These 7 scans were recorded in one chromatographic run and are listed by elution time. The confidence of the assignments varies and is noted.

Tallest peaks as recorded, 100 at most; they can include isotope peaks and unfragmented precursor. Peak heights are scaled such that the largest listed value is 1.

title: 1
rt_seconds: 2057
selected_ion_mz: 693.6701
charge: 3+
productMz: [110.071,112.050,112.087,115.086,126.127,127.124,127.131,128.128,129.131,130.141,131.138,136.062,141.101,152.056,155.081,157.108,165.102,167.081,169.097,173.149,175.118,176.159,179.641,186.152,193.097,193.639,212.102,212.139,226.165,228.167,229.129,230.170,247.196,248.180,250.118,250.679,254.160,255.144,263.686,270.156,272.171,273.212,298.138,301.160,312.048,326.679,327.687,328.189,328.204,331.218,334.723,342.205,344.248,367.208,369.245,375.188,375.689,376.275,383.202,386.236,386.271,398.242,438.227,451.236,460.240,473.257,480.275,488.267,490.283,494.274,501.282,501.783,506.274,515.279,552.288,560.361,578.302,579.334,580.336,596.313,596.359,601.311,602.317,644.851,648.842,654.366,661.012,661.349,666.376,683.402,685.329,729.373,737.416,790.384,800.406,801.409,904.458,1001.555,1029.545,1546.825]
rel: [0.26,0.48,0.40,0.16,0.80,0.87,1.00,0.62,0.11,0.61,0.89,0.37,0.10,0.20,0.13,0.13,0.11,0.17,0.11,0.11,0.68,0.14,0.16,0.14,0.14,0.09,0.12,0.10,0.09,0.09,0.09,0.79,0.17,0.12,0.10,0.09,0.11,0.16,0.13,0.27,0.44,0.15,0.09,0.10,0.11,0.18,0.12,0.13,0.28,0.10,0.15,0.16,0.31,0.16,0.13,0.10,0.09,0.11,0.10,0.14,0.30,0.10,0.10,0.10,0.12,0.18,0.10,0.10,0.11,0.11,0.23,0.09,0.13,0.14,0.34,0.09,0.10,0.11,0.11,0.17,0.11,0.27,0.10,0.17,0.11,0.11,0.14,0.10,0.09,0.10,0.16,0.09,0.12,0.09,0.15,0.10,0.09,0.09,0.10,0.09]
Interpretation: [+229.1629]-ENQQATSGPNQPS[+79.9663]VRR at M+1
Confidence: fair
Interpreted peaks:
mz,ion
112.087,immonium R-NH3
126.127,reporter
127.124,reporter
127.131,reporter
128.128,reporter
129.131,reporter
130.141,reporter
131.138,reporter
157.108,y1-H2O
175.118,y1
230.170,cleaved tag
331.218,y2
473.257,b2
596.359,y5-H3PO4
601.311,b3
602.317,b3 isotope
729.373,b4
800.406,b5
801.409,b5 isotope

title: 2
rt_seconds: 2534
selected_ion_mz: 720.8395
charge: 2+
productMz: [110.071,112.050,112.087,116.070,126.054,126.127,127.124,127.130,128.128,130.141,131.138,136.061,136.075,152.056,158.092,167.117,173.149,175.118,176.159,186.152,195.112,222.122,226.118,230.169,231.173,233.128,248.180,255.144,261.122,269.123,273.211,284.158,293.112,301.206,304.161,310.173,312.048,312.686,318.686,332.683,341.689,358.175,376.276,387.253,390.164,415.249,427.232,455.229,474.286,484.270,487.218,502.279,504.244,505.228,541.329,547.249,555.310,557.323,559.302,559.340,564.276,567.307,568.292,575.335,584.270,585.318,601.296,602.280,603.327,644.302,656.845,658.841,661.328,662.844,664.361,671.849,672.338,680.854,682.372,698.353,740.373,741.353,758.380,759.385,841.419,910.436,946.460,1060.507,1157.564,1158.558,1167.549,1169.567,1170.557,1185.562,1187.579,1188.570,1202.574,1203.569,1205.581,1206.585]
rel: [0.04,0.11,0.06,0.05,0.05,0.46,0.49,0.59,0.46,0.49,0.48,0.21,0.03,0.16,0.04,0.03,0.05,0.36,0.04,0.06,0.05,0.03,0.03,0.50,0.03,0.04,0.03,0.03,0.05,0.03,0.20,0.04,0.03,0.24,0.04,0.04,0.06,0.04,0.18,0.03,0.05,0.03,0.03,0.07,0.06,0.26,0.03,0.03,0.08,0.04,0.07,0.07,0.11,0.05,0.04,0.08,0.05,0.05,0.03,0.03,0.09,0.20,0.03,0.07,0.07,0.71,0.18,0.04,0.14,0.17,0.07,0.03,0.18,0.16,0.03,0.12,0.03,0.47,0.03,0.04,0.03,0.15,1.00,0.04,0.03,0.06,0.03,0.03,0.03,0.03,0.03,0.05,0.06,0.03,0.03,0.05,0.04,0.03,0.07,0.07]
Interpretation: [+229.1629]-ANST[+79.9663]PPPYER
Confidence: firm
Modifications: a TMT 6/10/11-plex tag on the N-terminus and phosphorylation on T4
Calculated monoisotopic mass: 1439.6649 Da
Source protein: RNA-binding protein 14 (RBM14, Q96PK6)
Species: Homo sapiens
Interpreted peaks:
mz,ion
112.087,immonium R-NH3
126.127,reporter
127.124,reporter
127.130,reporter
128.128,reporter
130.141,reporter
131.138,reporter
136.075,immonium Y
158.092,y1-NH3
167.117,internal-PP-CO
175.118,y1
195.112,internal-PP
230.169,cleaved tag
231.173,cleaved tag isotope
233.128,internal-PY-CO
261.122,internal-PY
273.211,a1
293.112,internal-YE
301.206,b1
304.161,y2
358.175,internal-PPY
387.253,a2
390.164,internal-PYE
415.249,b2
455.229,internal-PPPY
474.286,a3
484.270,b3-H2O
487.218,internal-PPYE
502.279,b3
547.249,y4-NH3
564.276,y4
584.270,internal-PPPYE
585.318,b4-H3PO4
644.302,y5-NH3
661.328,y5
671.849,precursor-H3PO4++
682.372,b5-H3PO4
740.373,y6-H2O
741.353,y6-NH3
758.380,y6
759.385,y6 isotope
841.419,y7-H3PO4

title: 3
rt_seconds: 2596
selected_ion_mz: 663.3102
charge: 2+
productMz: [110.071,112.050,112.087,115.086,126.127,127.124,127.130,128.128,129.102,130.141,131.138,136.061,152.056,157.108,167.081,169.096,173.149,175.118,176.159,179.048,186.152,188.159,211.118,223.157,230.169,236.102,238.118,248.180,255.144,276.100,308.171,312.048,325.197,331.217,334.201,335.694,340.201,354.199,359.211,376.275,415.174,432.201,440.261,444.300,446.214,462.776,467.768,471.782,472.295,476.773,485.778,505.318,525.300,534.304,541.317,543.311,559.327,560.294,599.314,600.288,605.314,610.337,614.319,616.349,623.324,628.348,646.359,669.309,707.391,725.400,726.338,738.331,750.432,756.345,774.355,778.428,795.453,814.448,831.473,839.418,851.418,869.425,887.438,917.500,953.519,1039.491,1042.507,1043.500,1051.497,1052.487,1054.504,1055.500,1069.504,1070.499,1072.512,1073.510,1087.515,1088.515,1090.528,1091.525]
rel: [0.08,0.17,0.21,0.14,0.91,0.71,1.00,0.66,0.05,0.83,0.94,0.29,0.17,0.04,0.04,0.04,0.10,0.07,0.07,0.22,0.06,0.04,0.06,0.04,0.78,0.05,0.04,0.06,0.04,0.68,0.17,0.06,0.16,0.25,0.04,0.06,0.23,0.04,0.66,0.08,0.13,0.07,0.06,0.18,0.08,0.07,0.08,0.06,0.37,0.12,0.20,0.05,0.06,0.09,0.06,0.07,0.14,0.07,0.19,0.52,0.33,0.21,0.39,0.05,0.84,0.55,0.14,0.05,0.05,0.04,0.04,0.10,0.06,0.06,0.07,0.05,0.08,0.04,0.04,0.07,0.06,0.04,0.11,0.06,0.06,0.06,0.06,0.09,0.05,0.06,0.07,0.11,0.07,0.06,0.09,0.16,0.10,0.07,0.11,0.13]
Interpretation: [+229.1629]-EISS[+79.9663]PARPC[+57.0215]
Confidence: firm
Modifications: a TMT 6/10/11-plex tag on the N-terminus, phosphorylation on S4 and carbamidomethylation on C9
Calculated monoisotopic mass: 1324.6049 Da
Source protein: Nuclear factor of activated T-cells 5 (NFAT5, O94916)
Species: Homo sapiens
Interpreted peaks:
mz,ion
112.087,immonium R-NH3
126.127,reporter
127.124,reporter
127.130,reporter
128.128,reporter
130.141,reporter
131.138,reporter
179.048,y1
230.169,cleaved tag
276.100,y2
325.197,internal-PAR
331.217,a1
359.211,b1
415.174,y3-NH3
432.201,y3
444.300,a2
472.295,b2
476.773,b7-H3PO4++
525.300,b8-H3PO4++
541.317,b3-H2O
559.327,b3
600.288,y5
614.319,precursor-H3PO4++
628.348,b4-H3PO4
669.309,y6-H3PO4
725.400,b5-H3PO4
756.345,y7-H3PO4
869.425,y8-H3PO4

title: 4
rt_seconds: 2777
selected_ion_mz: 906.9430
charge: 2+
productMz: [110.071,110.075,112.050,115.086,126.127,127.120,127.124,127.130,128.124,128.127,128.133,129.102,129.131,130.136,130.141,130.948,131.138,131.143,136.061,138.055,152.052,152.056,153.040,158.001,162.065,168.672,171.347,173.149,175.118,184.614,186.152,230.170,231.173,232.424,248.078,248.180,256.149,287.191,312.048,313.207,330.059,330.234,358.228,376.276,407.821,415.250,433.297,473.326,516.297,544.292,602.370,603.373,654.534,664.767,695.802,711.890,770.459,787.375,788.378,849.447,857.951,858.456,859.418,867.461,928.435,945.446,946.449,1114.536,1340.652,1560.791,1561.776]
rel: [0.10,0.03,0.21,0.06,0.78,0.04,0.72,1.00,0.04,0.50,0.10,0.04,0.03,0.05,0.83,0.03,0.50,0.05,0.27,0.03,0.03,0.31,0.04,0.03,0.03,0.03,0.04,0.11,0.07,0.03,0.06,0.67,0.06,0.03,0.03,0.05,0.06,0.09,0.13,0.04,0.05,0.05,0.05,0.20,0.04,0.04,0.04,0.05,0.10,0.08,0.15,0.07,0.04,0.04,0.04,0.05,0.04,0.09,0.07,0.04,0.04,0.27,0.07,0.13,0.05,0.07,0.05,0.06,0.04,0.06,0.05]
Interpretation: [+229.1629]-GAGEGGEASVS[+79.9663]PEK[+229.1629]
Confidence: firm
Modifications: a TMT 6/10/11-plex tag on the N-terminus, phosphorylation on S11 and a TMT 6/10/11-plex tag on K14
Calculated monoisotopic mass: 1811.8708 Da
Source protein: Treacle protein (TCOF1, Q13428)
Species: Homo sapiens
Interpreted peaks:
mz,ion
126.127,reporter
127.120,reporter
127.124,reporter
127.130,reporter
128.124,reporter
128.127,reporter
128.133,reporter
129.131,reporter
130.136,reporter
130.141,reporter
131.138,reporter
131.143,reporter
230.170,cleaved tag
231.173,cleaved tag isotope
287.191,b1
330.234,a2
358.228,b2
376.276,y1
415.250,b3
516.297,a4
544.292,b4
602.370,y3
603.373,y3 isotope
770.459,y5-H3PO4
787.375,b7
788.378,b7 isotope
857.951,precursor-H3PO4++
945.446,b9
946.449,b9 isotope

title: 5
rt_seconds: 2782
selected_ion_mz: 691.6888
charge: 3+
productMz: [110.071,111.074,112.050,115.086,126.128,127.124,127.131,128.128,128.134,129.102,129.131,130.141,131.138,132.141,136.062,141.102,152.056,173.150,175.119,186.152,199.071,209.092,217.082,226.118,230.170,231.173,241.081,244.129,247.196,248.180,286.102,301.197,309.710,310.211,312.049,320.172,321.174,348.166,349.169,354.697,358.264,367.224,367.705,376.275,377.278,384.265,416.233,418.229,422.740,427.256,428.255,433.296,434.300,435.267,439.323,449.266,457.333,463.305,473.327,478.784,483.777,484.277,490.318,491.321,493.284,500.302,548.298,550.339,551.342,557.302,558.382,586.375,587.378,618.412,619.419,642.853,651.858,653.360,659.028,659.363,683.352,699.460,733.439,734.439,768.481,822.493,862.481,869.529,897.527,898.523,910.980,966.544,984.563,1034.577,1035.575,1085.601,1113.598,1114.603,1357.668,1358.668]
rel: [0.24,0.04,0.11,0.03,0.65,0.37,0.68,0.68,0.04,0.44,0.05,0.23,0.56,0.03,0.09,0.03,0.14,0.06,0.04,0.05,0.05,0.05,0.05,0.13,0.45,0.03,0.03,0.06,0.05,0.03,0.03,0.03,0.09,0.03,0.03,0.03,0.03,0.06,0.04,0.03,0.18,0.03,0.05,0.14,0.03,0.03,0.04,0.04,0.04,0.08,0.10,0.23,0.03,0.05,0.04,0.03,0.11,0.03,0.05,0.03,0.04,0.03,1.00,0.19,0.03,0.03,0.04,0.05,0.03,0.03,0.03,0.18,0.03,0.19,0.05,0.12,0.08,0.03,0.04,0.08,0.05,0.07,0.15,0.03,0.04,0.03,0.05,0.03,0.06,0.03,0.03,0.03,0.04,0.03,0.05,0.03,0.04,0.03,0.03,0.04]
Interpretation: [+229.1629]-VFSS[+79.9663]MVESELHAAK[+229.1629]
Confidence: speculative
Competing matches: [+229.1629]-VFS[+79.9663]SMVESELHAAK[+229.1629] [speculative]
The site of the modification is ambiguous.
Interpreted peaks (top candidate):
mz,ion
110.071,immonium H
111.074,immonium H isotope
126.128,reporter
127.124,reporter
127.131,reporter
128.128,reporter
128.134,reporter
129.131,reporter
130.141,reporter
131.138,reporter
132.141,reporter isotope
230.170,cleaved tag
231.173,cleaved tag isotope
376.275,y1
377.278,y1 isotope
449.266,y6++
483.777,y7-H2O++
484.277,y7-H2O++ isotope
548.298,y8-H2O++
557.302,y8++
659.028,precursor-H3PO4+++
659.363,precursor-H3PO4+++ isotope
768.481,y5
897.527,y6
898.523,y6 isotope
966.544,y7-H2O
984.563,y7
1113.598,y8
1114.603,y8 isotope

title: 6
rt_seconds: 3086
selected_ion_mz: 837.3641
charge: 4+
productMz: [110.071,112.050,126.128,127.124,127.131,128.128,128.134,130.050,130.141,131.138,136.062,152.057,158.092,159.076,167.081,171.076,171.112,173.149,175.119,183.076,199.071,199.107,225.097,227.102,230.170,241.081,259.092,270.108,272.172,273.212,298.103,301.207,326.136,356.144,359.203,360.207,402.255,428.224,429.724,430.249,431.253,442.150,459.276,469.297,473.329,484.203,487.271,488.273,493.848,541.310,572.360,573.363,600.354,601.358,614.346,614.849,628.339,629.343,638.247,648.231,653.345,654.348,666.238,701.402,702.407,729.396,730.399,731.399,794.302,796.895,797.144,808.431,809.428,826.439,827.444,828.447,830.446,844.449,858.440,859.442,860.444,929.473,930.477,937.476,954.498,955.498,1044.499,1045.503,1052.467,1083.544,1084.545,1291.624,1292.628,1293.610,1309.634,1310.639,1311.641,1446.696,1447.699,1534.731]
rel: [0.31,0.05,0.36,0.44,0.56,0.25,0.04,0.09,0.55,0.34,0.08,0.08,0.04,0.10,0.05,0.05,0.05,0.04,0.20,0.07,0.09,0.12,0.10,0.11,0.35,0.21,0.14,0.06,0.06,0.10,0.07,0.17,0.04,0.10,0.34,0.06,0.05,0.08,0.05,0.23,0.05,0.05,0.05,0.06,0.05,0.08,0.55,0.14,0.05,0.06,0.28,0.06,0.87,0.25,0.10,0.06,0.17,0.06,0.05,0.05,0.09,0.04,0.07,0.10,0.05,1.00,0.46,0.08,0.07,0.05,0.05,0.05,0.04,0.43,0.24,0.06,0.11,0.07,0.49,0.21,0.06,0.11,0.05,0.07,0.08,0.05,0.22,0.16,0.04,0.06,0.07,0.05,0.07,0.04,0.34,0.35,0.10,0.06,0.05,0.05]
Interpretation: [+229.1629]-AEGLEEADTGASGC[+57.0215]HSHPEEQPTSIS[+79.9663]PSR at M+1
Confidence: firm
Modifications: a TMT 6/10/11-plex tag on the N-terminus, carbamidomethylation on C14 and phosphorylation on S26
Calculated monoisotopic mass: 3344.4455 Da
Source protein: Melanophilin (MLPH, Q9BV36)
Species: Homo sapiens
Interpreted peaks:
mz,ion
110.071,immonium H
126.128,reporter
127.124,reporter
127.131,reporter
128.128,reporter
128.134,reporter
130.141,reporter
131.138,reporter
158.092,y1-NH3
159.076,internal-TG
171.112,internal-GL
175.119,y1
199.107,internal-PT
225.097,internal-HS
227.102,internal-PE
230.170,cleaved tag
241.081,internal-EE-H2O
259.092,internal-EE
273.212,a1
301.207,b1
356.144,internal-PEE
359.203,y3
360.207,y3 isotope
402.255,a2
428.224,y4-H3PO4
430.249,b2
431.253,b2 isotope
442.150,internal-SGC[+57.0215]H
459.276,a3
484.203,internal-PEEQ
487.271,b3
488.273,b3 isotope
541.310,y5-H3PO4
572.360,a4
573.363,a4 isotope
600.354,b4
601.358,b4 isotope
628.339,y6-H3PO4
629.343,y6-H3PO4 isotope
701.402,a5
702.407,a5 isotope
729.396,b5
730.399,b5 isotope
731.399,b5 2nd isotope
826.439,y8-H3PO4
827.444,y8-H3PO4 isotope
828.447,y8-H3PO4 2nd isotope
830.446,a6
858.440,b6
859.442,b6 isotope
860.444,b6 2nd isotope
929.473,b7
930.477,b7 isotope
954.498,y9-H3PO4
955.498,y9-H3PO4 isotope
1044.499,b8
1045.503,b8 isotope
1083.544,y10-H3PO4
1084.545,y10-H3PO4 isotope
1309.634,y12-H3PO4
1310.639,y12-H3PO4 isotope
1311.641,y12-H3PO4 2nd isotope
1446.696,y13-H3PO4
1447.699,y13-H3PO4 isotope

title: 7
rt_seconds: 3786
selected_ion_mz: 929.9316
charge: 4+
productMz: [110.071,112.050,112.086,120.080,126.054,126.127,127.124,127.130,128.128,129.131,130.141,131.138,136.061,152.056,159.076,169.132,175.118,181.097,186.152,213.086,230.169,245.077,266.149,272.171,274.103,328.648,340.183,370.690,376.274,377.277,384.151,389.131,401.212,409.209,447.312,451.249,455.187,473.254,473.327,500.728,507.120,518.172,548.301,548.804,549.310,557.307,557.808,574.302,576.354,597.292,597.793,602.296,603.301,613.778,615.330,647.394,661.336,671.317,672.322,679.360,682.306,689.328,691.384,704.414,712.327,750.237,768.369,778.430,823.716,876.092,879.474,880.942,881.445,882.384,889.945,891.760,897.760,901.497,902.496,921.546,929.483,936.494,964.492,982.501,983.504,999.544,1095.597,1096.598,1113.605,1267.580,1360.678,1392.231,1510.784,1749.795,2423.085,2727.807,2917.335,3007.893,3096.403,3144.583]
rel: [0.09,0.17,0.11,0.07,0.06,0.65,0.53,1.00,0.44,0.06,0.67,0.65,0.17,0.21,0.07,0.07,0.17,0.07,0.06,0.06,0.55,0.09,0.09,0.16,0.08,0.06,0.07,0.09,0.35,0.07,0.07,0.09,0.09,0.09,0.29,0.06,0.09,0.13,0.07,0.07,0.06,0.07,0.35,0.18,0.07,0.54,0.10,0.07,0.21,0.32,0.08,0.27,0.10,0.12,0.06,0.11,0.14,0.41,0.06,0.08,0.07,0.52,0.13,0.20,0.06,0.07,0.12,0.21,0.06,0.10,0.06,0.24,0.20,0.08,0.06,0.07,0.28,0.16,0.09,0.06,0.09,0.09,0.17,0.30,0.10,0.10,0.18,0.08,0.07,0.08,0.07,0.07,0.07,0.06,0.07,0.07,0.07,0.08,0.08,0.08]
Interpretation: [+229.1629]-GEGESPPVNGTDEAAGATGDAIEPAPPS[+79.9663]QGAEAK[+229.1629] at M+1
Confidence: fair
Competing matches: [+229.1629]-GEGESPPVN[+0.9840]GT[+79.9663]DEAAGATGDAIEPAPPSQGAEAK[+229.1629] [speculative]
Source protein: MARCKS-related protein (MARCKSL1, P49006)
Species: Homo sapiens
Interpreted peaks (top candidate):
mz,ion
126.127,reporter
127.124,reporter
127.130,reporter
128.128,reporter
129.131,reporter
130.141,reporter
131.138,reporter
230.169,cleaved tag
266.149,internal-PAP
274.103,internal-GES
340.183,internal-IEP
376.274,y1
377.277,y1 isotope
447.312,y2
451.249,y7-H3PO4++
473.254,b3
548.301,y9-H3PO4++
548.804,y9-H3PO4++ isotope
549.310,y9-H3PO4++ 2nd isotope
574.302,a4
576.354,y3
597.292,y9++
597.793,y9++ isotope
602.296,b4
603.301,b4 isotope
647.394,y4
661.336,a5
671.317,b5-H2O
672.322,b5-H2O isotope
689.328,b5
704.414,y5
768.369,b6-H2O
901.497,y7-H3PO4
902.496,y7-H3PO4 isotope
964.492,b8-H2O
982.501,b8
983.504,b8 isotope
1095.597,y9-H3PO4
1096.598,y9-H3PO4 isotope
3096.403,y30-H2O

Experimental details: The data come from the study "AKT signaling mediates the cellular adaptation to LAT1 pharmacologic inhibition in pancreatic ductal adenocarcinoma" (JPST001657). Species of origin: Homo sapiens. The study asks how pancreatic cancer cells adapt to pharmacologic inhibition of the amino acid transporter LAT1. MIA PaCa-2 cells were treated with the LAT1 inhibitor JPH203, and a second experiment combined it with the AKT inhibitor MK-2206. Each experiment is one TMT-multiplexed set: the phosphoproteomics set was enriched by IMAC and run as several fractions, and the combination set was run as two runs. Cleaved with trypsin. Measured on Q Exactive.